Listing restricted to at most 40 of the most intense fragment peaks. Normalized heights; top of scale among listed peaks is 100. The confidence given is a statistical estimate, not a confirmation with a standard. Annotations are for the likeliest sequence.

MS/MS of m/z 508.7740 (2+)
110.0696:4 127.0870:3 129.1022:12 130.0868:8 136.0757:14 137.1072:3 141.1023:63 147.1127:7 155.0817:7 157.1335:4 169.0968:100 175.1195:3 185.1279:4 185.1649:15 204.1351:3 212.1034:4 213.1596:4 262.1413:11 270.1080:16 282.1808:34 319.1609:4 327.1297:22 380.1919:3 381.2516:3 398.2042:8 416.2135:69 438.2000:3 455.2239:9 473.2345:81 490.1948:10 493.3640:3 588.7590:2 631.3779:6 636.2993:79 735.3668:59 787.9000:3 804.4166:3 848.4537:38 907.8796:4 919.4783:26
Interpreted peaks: y1 = 147.11 | y2 = 262.14 | y3 = 319.16 | y4 = 416.21 | y5 = 473.23 | y6 = 636.30 | y7 = 735.37 | y8 = 848.45 | b2 = 169.10 | b3 = 282.18 | b4 = 381.25 | y1-H2O = 129.10 | y1-NH3 = 130.09 | y4-H2O = 398.20 | y5-H2O = 455.22 | a2 = 141.10 | int. GP-CO = 127.09 | int. GP = 155.08 | int. AI-CO = 157.13 | int. AI = 185.13 | int. IV-CO = 185.16 | int. GPG = 212.10 | int. IV = 213.16 | int. PGD = 270.11 | int. GPGD = 327.13 | imm Y = 136.08
Ranking:
1. PAIVYGPGDK, almost certain
Elemental formula: C47H73N11O14; Matched intensity: 90%; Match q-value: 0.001; Species: Acanthamoeba castellanii

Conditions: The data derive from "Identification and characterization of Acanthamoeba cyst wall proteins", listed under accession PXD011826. The sample material stems from Acanthamoeba castellanii str. Neff. Sample conditions: strain: Neff; material: purified mature cyst walls. The sample was digested using trypsin.